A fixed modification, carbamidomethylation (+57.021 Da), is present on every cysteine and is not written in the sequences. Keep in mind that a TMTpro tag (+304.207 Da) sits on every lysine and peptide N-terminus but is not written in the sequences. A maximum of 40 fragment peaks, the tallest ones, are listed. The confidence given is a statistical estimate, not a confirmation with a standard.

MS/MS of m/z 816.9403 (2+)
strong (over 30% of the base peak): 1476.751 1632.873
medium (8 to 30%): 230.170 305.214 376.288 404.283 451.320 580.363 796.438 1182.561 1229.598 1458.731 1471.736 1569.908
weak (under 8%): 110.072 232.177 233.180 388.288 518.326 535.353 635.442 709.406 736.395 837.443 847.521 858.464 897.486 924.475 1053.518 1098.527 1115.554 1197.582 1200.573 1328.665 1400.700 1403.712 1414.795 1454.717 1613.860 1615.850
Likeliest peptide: VNW(diox)TSEEK
Assignment confidence: 0.90
Modified residues: dioxidation on W3; Precursor error: +0.5 ppm; Backbone bonds with an ion: 7 of 7; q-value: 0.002; Taxon: Python bivittatus; Neutral mass: 1631.866 Da
Fragment annotation:
305.214	tag ion
376.288	a(1)
404.283	b(1)
451.320	y(1)
518.326	b(2)
580.363	y(2)
709.406	y(3)
736.395	b(3)
796.438	y(4)
837.443	b(4)
897.486	y(5)
924.475	b(5)
1053.518	b(6)
1098.527	y(6)-NH3
1115.554	y(6)
1182.561	b(7)
1229.598	y(7)
1632.873	p

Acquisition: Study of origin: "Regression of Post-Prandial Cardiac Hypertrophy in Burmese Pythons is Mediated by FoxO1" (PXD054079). Origin (species): Python bivittatus. The sample: material: heart ventricle tissue; mixed: pooled feeding timepoints (TMT multiplex). Proteolysis was carried out with trypsin. Instrument for these spectra: Q Exactive HF-X. Fragments with a clear isotope pattern were recalculated as singly charged ions.